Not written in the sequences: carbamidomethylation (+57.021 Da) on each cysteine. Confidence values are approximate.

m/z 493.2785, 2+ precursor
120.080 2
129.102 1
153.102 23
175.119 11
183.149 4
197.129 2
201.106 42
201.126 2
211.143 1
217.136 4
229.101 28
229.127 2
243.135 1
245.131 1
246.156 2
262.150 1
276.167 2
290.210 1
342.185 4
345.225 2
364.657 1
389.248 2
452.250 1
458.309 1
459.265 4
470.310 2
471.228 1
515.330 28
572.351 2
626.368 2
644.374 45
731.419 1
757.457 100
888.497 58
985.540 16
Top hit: PMLEGLVAR
How sure: 99%
Next best: none
Elemental formula: C43H76N12O12S
Monoisotopic mass: 984.5426 Da
Intensity explained: 83%
Bond coverage: 8 of 8
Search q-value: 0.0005
Order not fixed by the main ion series: none
Fragment ions:
120.080 2 none
129.102 1 none
153.102 23 none
175.119 11 y1
183.149 4 none
197.129 2 none
201.106 42 a2
201.126 2 none
211.143 1 none
217.136 4 internal-ML-28
229.101 28 b2
229.127 2 y2-17
243.135 1 internal-LE
245.131 1 internal-ML
246.156 2 y2
262.150 1 none
276.167 2 none
290.210 1 none
342.185 4 b3
345.225 2 y3
364.657 1 none
389.248 2 none
452.250 1 none
458.309 1 y4
459.265 4 none
470.310 2 none
471.228 1 b4
515.330 28 y5
572.351 2 none
626.368 2 y6-18
644.374 45 y6
731.419 1 none
757.457 100 y7
888.497 58 y8
985.540 16 none

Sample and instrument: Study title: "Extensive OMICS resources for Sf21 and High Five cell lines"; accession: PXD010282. Organisms in this study: Spodoptera frugiperda and Trichoplusia ni. Experimental condition: strain: High Five; material: cells; extract: tryptic peptides, high pH reversed-phase prefractionated; method: MaxQuant Andromeda peak list, HCD FTMS. Protein cleavage by trypsin. Where isotope peaks gave a fragment's charge, it was converted to its singly charged m/z.